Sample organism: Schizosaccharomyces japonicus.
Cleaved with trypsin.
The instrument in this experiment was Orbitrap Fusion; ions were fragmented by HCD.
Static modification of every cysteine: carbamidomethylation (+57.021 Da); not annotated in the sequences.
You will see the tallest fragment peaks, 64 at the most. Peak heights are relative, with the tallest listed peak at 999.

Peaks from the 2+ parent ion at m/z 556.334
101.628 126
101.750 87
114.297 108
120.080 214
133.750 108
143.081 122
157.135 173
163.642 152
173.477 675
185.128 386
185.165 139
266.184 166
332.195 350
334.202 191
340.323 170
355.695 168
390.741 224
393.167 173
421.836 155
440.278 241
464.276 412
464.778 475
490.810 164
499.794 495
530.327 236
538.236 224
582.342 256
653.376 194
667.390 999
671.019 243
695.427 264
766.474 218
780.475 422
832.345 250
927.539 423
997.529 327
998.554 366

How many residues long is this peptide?
It has 10 residues.

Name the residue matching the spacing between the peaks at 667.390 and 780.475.
The spacing comes out at 113.085. That corresponds to leucine or isoleucine (L/I), residue mass 113.084.

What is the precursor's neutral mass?
1110.653 Da, calculated as (m/z − 1.00728) × 2.

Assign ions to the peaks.
530.327 = y5, 667.390 = y6, 334.202 = y6 2+, 780.475 = y7, 390.741 = y7 2+, 927.539 = y8, 464.276 = y8 2+, 499.794 = y9 2+, 185.128 = b2, 332.195 = b3, 582.342 = b5, 695.427 = b6, 766.474 = b7, 157.135 = a2, 143.081 = int(AA), 120.080 = immonium F, 464.778 = y8 2+ isotope

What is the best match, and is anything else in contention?
1) IAFIHLAAQK (prob. 99%)

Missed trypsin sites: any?
Zero missed sites.

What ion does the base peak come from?
For m/z 667.390, the assignment is y6: the last 6 residues (HLAAQK), charge 1+.